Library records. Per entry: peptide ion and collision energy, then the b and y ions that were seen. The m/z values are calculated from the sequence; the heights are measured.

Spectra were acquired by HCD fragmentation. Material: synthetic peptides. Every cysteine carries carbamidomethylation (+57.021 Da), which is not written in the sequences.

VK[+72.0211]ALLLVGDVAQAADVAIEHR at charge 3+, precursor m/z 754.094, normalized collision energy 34
175.119=64 (y(1))
300.192=64 (b(2))
312.178=28 (y(2))
371.229=82 (b(3))
405.278=17 (b(7)++)
441.220=19 (y(3))
484.313=18 (b(4))
554.305=22 (y(4))
597.397=39 (b(5))
625.342=48 (y(5))
710.481=49 (b(6))
724.410=45 (y(6))
809.549=15 (b(7))
839.437=46 (y(7))
910.474=73 (y(8))
981.511=100 (y(9))
981.598=15 (b(9))
1109.570=63 (y(10))
1180.607=57 (y(11))
1279.675=15 (y(12))
1451.724=46 (y(14))

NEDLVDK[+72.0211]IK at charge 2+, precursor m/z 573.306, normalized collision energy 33
147.113=29 (y(1))
244.093=66 (b(2))
260.197=22 (y(2))
359.120=49 (b(3))
394.250=2 (y(6)++)
460.313=31 (y(3))
472.204=8 (b(4))
575.340=90 (y(4))
674.408=91 (y(5))
787.492=50 (y(6))
902.519=100 (y(7))
1031.562=11 (y(8))

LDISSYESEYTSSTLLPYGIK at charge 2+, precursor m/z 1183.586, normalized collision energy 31
147.113=9 (y(1))
229.118=7 (b(2))
317.218=5 (y(3))
480.282=24 (y(4))
516.266=2 (b(5))
577.334=100 (y(5))
690.419=19 (y(6))
803.503=13 (y(7))
904.550=5 (y(8))
991.582=8 (y(9))
1024.447=7 (b(9))
1078.614=33 (y(10))
1179.662=39 (y(11))
1342.725=24 (y(12))
1471.768=6 (y(13))
1558.800=15 (y(14))
1563.670=34 (b(14))
1687.843=16 (y(15))
1850.906=6 (y(16))

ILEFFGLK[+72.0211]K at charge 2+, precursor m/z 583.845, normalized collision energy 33
147.113=21 (y(1))
227.175=100 (b(2))
347.229=66 (y(2))
356.218=38 (b(3))
517.334=54 (y(4))
664.403=57 (y(5))
811.471=64 (y(6))
940.514=83 (y(7))
1053.598=29 (y(8))

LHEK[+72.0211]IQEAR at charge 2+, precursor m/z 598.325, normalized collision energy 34
175.119=9 (y(1))
246.156=20 (y(2))
251.150=52 (b(2))
375.199=4 (y(3))
380.193=15 (b(3))
503.257=11 (y(4))
541.783=72 (y(8)++)
580.309=8 (b(4))
616.341=15 (y(5))
693.393=2 (b(5))
816.457=36 (y(6))
821.452=1 (b(6))
945.500=100 (y(7))
950.494=2 (b(7))
1082.559=4 (y(8))

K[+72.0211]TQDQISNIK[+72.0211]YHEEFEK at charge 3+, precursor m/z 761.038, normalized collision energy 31
147.113=70 (y(1))
276.155=27 (y(2))
302.171=100 (b(2))
337.161=5 (b(5)++)
393.703=2 (b(6)++)
409.688=14 (y(6)++)
423.224=44 (y(3))
430.230=37 (b(3))
437.219=7 (b(7)++)
491.219=14 (y(7)++)
494.241=3 (b(8)++)
545.257=29 (b(4))
550.783=5 (b(9)++)
552.266=32 (y(4))
591.277=21 (y(8)++)
647.819=21 (y(9)++)
673.315=37 (b(5))
681.309=49 (y(5))
704.841=16 (y(10)++)
748.357=89 (y(11)++)
786.399=13 (b(6))
804.899=35 (y(12)++)
818.368=78 (y(6))
865.423=1 (b(13)++)
868.928=17 (y(13)++)
873.431=1 (b(7))
926.442=60 (y(14)++)
981.431=97 (y(7))
987.474=12 (b(8))
990.471=32 (y(15)++)
1040.995=30 (y(16)++)
1100.558=15 (b(9))
1181.547=94 (y(8))
1294.631=25 (y(9))
1300.674=1 (b(10))
1408.674=22 (y(10))
1463.738=1 (b(11))
1495.706=43 (y(11))
1608.790=7 (y(12))
1736.849=1 (y(13))
1851.876=1 (y(14))

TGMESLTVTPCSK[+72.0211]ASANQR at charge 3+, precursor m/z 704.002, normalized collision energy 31
159.076=67 (b(2))
175.119=92 (y(1))
288.148=26 (y(5)++)
290.117=17 (b(3))
303.178=32 (y(2))
417.220=22 (y(3))
419.159=28 (b(4))
488.258=33 (y(4))
506.192=6 (b(5))
575.290=77 (y(5))
595.783=3 (y(10)++)
646.327=100 (y(6))
720.323=18 (b(7))
811.874=9 (b(15)++)
819.392=2 (b(8))
846.423=10 (y(15)++)
846.443=37 (y(7))
904.414=8 (b(17)++)
920.439=4 (b(9))
933.475=73 (y(8))
1004.975=3 (y(18)++)
1017.492=5 (b(10))

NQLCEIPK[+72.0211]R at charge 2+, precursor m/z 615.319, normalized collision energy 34
175.119=60 (y(1))
243.109=80 (b(2))
356.193=100 (b(3))
375.235=3 (y(2))
472.288=92 (y(3))
585.372=38 (y(4))
714.414=40 (y(5))
1055.519=3 (b(8))

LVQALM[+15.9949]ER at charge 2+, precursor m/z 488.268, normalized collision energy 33
175.119=36 (y(1))
213.160=36 (b(2))
282.644=6 (y(4)++)
304.162=19 (y(2))
341.218=14 (b(3))
412.255=6 (b(4))
451.197=21 (y(3))
564.281=32 (y(4))
635.318=73 (y(5))
763.377=100 (y(6))
862.445=11 (y(7))

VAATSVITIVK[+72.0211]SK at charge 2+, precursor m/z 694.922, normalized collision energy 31
147.113=100 (y(1))
171.113=41 (b(2))
234.145=26 (y(2))
242.150=30 (b(3))
343.198=10 (b(4))
374.234=5 (y(6)++)
430.230=3 (b(5))
434.261=35 (y(3))
529.298=8 (b(6))
533.329=24 (y(4))
747.461=75 (y(6))
856.514=3 (b(9))
860.545=96 (y(7))
959.614=14 (y(8))
1046.646=21 (y(9))
1147.693=34 (y(10))
1218.730=14 (y(11))

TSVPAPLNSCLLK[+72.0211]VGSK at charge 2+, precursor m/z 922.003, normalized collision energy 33
147.113=38 (y(1))
189.087=54 (b(2))
234.145=26 (y(2))
288.155=24 (b(3))
291.166=100 (y(3))
385.208=12 (b(4))
390.235=87 (y(4))
590.351=60 (y(5))
703.435=50 (y(6))
816.519=27 (y(7))

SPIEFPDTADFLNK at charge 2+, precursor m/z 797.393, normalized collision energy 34
147.113=19 (y(1))
185.092=52 (b(2))
261.156=25 (y(2))
298.176=38 (b(3))
374.240=11 (y(3))
427.219=69 (b(4))
510.753=7 (y(9)++)
521.308=31 (y(4))
574.287=11 (b(5))
636.335=13 (y(5))
707.372=7 (y(6))
786.367=3 (b(7))
808.420=19 (y(7))
923.447=11 (y(8))
1020.500=100 (y(9))
1167.568=33 (y(10))
1296.611=23 (y(11))
1409.695=5 (y(12))

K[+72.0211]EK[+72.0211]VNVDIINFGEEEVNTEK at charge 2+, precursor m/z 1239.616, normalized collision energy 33
147.113=6 (y(1))
330.166=30 (b(2))
377.203=6 (y(3))
491.246=24 (y(4))
530.282=100 (b(3))
590.314=17 (y(5))
629.350=27 (b(4))
719.357=12 (y(6))
743.393=8 (b(5))
842.462=13 (b(6))
848.400=14 (y(7))
957.489=6 (b(7))
977.442=6 (y(8))
1034.464=37 (y(9))
1070.573=4 (b(8))
1181.532=22 (y(10))
1295.575=40 (y(11))
1408.659=19 (y(12))
1521.743=12 (y(13))
1636.770=23 (y(14))
1735.839=4 (y(15))
1849.881=9 (y(16))
1948.950=5 (y(17))

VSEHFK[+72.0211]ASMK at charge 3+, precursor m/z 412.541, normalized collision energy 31
147.113=35 (y(1))
187.108=8 (b(2))
218.615=1 (y(4)++)
278.153=6 (y(2))
365.185=14 (y(3))
392.207=1 (y(6)++)
400.701=2 (b(6)++)
436.219=14 (b(7)++)
436.222=14 (y(4))
460.737=71 (y(7)++)
525.258=6 (y(8)++)
568.774=100 (y(9)++)
600.278=1 (b(5))
636.339=15 (y(5))
783.407=40 (y(6))
920.466=10 (y(7))
958.463=1 (b(8))